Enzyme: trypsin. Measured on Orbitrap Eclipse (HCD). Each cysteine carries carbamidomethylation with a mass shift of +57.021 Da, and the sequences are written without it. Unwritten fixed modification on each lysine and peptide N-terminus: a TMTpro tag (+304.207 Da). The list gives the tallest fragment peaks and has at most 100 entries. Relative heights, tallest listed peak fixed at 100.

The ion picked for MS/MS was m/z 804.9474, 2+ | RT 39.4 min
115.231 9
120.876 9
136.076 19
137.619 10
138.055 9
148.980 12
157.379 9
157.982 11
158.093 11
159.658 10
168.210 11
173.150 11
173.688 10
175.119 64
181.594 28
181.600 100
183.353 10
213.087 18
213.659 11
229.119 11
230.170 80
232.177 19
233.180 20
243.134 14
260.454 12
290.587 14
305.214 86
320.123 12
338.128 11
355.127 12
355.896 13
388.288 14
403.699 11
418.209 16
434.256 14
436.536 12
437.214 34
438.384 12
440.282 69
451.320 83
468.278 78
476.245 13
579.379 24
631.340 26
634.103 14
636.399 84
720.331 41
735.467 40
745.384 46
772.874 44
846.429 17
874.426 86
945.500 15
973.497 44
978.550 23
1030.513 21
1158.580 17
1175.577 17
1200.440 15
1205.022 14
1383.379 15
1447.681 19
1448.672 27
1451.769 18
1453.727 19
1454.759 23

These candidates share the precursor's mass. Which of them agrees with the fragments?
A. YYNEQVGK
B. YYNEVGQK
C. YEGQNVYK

Candidate B. How many b and y ions match? 8 for A, 12 for B and 3 for C.

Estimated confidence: secure, 99%
Labelled peaks:
- 136.076: immonium Y
- 305.214: whole tag
- 440.282: a1
- 451.320: y1
- 468.278: b1
- 579.379: y2
- 631.340: b2
- 636.399: y3
- 735.467: y4
- 745.384: b3
- 846.429: a4
- 874.426: b4
- 945.500: a5
- 973.497: b5
- 978.550: y6
- 1030.513: b6
- 1158.580: b7